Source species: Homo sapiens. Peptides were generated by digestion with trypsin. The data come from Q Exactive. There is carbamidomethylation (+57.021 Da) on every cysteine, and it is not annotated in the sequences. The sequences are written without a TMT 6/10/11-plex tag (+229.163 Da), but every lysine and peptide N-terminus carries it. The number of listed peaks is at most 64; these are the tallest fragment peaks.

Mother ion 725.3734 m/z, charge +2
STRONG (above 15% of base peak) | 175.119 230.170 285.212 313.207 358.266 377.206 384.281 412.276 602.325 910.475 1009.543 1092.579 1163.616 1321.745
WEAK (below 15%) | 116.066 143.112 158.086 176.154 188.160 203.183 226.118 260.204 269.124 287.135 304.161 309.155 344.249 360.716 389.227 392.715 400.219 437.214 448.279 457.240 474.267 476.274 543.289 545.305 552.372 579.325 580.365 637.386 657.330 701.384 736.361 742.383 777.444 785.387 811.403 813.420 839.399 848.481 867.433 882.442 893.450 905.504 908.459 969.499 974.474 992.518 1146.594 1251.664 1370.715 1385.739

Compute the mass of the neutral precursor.
1448.732 Da, where the mass equals 2 times (m/z − 1.00728).

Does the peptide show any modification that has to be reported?
Yes, the peptide bears oxidation on M1 and oxidation on M6.

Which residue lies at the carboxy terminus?
Arginine, written R.

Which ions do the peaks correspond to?
175.119	y1
230.170	cleaved tag
287.135	y2-NH3
304.161	y2
377.206	b1
400.219	y3-NH3
412.276	b2-CH4SO
448.279	a2
457.240	y4-NH3
474.267	y4
476.274	b2
545.305	y5
580.365	b4-CH4SO
602.325	y6
637.386	b5-CH4SO
701.384	b5
742.383	y8-CH4SO
813.420	y9-CH4SO
910.475	y10-CH4SO
969.499	b9-CH4SO
974.474	y10
1009.543	y11-CH4SO
1146.594	b10

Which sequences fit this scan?
M(+15.99)VPAGM(+15.99)GAGLER
Assignment confidence: 99%
Runners-up: none found

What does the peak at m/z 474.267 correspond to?
That peak, m/z 474.267, is y4: the last 4 residues (GLER), charge 1+.